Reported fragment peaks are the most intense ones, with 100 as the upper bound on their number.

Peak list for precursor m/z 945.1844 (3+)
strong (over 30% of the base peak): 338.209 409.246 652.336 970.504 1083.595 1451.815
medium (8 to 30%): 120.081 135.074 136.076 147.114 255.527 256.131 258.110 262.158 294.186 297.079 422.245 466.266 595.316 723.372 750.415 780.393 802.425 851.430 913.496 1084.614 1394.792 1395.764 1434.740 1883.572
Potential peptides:
1. (pyro)-QIIAGEGAGALLTGFGPTLLGYSIQGAFK	99%
Chemical formula: C132H205N31O38 | Calculated monoisotopic mass: 2832.5062 Da | Error: +8.9 ppm | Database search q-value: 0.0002 | Protein: Mitochondrial phosphate carrier protein (MIR1, P23641) | Species: Saccharomyces cerevisiae | Observed mass: 2832.531 Da | Stretches of unproven order: Q1-I3, L11-F15, P17-L19, S23-Q25, G26-A27
Matched peaks: y1 147.114; y2 294.186; y4 422.245; y7 750.415; y8 913.496; y9 970.504; y10 1083.595; y13 1394.792; y14 1451.815; b3 338.209; b4 409.246; b5 466.266; b6 595.316; b7 652.336; b8 723.372; b9 780.393; b10 851.430; int(GPT) 256.131; int(AGE) 258.110; F immonium 120.081; Y immonium 136.076

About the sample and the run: The sample was taken from Saccharomyces cerevisiae. Conditions of this sample: material: mitochondria; genotype: fmp40 deletion; method: Orbitrap Exploris 480, DDA positive mode. Proteins were digested with trypsin. Fragmentation method: HCD.